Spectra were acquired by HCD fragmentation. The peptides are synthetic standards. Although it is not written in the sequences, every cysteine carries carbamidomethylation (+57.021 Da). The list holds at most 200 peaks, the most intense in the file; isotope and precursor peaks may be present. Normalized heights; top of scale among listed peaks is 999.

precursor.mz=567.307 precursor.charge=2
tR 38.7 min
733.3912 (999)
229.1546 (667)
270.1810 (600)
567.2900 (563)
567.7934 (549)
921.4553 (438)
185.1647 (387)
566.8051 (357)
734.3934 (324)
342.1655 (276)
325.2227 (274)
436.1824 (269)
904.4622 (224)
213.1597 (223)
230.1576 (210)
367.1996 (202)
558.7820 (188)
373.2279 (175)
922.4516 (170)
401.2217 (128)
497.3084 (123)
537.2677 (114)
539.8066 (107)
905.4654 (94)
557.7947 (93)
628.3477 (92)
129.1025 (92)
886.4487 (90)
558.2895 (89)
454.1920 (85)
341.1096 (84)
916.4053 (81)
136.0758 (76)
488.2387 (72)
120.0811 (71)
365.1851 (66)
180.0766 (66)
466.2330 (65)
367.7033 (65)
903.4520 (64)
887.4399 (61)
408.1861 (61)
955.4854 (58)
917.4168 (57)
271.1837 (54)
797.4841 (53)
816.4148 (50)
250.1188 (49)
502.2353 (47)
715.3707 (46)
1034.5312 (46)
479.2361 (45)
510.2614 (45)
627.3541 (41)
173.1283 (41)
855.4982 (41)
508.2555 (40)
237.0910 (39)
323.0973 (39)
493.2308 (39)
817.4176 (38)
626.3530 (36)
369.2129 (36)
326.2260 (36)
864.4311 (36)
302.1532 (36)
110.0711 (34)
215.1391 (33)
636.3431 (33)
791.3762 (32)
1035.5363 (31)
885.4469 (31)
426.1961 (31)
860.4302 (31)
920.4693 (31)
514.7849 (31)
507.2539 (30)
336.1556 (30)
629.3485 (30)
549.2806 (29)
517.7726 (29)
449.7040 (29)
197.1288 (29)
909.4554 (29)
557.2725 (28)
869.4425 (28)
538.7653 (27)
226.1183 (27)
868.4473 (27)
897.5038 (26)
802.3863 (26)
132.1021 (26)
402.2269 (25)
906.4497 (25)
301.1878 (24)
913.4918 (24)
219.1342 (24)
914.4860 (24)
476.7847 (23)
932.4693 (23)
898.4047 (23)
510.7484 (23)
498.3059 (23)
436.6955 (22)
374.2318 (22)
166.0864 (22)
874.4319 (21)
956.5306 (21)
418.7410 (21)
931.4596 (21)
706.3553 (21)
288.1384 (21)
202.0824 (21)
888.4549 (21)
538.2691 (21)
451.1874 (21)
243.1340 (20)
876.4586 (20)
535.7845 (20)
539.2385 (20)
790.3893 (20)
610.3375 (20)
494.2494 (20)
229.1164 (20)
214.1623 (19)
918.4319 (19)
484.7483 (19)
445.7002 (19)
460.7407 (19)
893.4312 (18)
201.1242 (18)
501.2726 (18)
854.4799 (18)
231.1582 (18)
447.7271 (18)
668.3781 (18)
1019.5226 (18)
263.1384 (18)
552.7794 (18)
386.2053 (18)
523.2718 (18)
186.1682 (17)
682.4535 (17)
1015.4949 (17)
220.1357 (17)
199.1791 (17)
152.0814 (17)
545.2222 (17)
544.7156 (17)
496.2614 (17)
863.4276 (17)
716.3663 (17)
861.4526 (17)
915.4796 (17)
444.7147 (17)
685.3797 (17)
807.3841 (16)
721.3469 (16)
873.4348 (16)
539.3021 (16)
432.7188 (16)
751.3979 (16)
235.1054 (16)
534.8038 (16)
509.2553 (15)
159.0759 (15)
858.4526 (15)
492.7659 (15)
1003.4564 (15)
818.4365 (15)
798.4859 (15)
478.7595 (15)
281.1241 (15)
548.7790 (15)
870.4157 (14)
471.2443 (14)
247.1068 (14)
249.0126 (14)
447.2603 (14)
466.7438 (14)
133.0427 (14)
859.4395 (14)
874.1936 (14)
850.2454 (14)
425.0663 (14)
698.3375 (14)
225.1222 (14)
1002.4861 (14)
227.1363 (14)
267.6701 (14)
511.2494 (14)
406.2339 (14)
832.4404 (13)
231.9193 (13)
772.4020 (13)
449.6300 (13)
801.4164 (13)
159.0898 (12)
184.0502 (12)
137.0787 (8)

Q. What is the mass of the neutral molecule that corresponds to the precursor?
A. Computed: 1132.599 Da. Method: (m/z − 1.00728) × 2.

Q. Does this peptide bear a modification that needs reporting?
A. No.

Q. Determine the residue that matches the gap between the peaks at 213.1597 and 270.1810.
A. A difference of 57.0213 is observed; it matches glycine (G), residue mass 57.0215.

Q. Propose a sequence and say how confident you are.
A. {"VLGMPVATKMS": "99%"}

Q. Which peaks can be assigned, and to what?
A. 237.0910 [y2+], 365.1851 [y3+], 466.2330 [y4+], 537.2677 [y5+], 636.3431 [y6+], 733.3912 [y7+], 367.1996 [y7++], 864.4311 [y8+], 432.7188 [y8++], 921.4553 [y9+], 1034.5312 [y10+], 517.7726 [y10++], 213.1597 [b2+], 270.1810 [b3+], 401.2217 [b4+], 668.3781 [b7+], 514.7849 [b10++], 185.1647 [a2+], 373.2279 [a4+], 197.1288 [int PV], 301.1878 [int ATK], 302.1532 [int LGM], 369.2129 [int PVAT], 497.3084 [int PVATK], 628.3477 [int PVATKM], 186.1682 [a2+ M+1], 214.1623 [b2+ M+1], 271.1837 [b3+ M+1], 367.7033 [y7++ M+1], 374.2318 [a4+ M+1], 402.2269 [b4+ M+1], 538.2691 [y5+ M+1], 629.3485 [int PVATKM M+1], 734.3934 [y7+ M+1], 922.4516 [y9+ M+1], 1035.5363 [y10+ M+1]

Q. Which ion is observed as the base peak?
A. The peak at m/z 733.3912 comes from y7+, that is, the last 7 residues (PVATKMS), charge 1+.

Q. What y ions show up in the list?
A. y2, y3, y4, y5, y6, y7, y8, y9 and y10.